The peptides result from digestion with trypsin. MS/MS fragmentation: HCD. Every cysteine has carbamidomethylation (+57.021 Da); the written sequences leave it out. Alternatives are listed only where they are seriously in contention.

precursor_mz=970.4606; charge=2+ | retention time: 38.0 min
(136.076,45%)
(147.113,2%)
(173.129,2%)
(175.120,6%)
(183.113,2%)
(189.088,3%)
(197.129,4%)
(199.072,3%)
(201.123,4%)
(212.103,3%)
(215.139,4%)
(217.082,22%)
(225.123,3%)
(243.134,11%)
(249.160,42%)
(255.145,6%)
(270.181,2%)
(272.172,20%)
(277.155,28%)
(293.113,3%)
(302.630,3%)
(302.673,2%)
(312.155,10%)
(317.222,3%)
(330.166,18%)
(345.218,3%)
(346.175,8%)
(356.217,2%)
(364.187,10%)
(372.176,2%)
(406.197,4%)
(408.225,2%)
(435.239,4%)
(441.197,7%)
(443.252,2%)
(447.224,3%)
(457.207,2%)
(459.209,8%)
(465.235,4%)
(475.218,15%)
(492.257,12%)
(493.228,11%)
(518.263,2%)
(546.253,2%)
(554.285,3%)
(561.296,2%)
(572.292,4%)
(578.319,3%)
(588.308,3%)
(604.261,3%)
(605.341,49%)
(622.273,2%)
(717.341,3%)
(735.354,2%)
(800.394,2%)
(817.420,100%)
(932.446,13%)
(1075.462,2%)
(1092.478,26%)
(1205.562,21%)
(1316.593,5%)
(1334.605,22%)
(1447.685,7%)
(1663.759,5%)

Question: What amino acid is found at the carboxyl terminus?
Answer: That is arginine (R).

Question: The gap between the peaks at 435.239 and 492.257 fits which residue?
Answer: Spacing 57.018 -> glycine (G), residue mass 57.021.

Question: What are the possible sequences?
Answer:
1. YLSEIELCDPDLGYPR - 99%

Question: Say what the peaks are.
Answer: 136.076 is immonium Y | 173.129 is int LS-CO | 175.120 is y1 | 183.113 is int LS-H2O | 189.088 is int SE-CO | 199.072 is int SE-H2O | 201.123 is int LS | 215.139 is int EI-CO | 217.082 is int SE | 225.123 is int EI-H2O | 243.134 is int EI | 249.160 is a2 | 255.145 is y2-NH3 | 272.172 is y2 | 277.155 is b2 | 312.155 is int LSE-H2O | 330.166 is int LSE | 346.175 is b3-H2O | 356.217 is int IEL | 364.187 is b3 | 372.176 is int EIE | 435.239 is y3 | 441.197 is int DPDL | 443.252 is int LSEI | 459.209 is int SEIE | 465.235 is a4 | 475.218 is b4-H2O | 492.257 is y4 | 493.228 is b4 | 546.253 is int PDLGY | 588.308 is b5-H2O | 605.341 is y5 | 717.341 is b6-H2O | 735.354 is b6 | 800.394 is y7-NH3 | 817.420 is y7 | 932.446 is y8 | 1092.478 is y9 | 1205.562 is y10 | 1316.593 is y11-H2O | 1334.605 is y11 | 1447.685 is y12 | 1663.759 is y14

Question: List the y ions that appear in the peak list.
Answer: y1, y2, y3, y4, y5, y7, y8, y9, y10, y11, y12 and y14.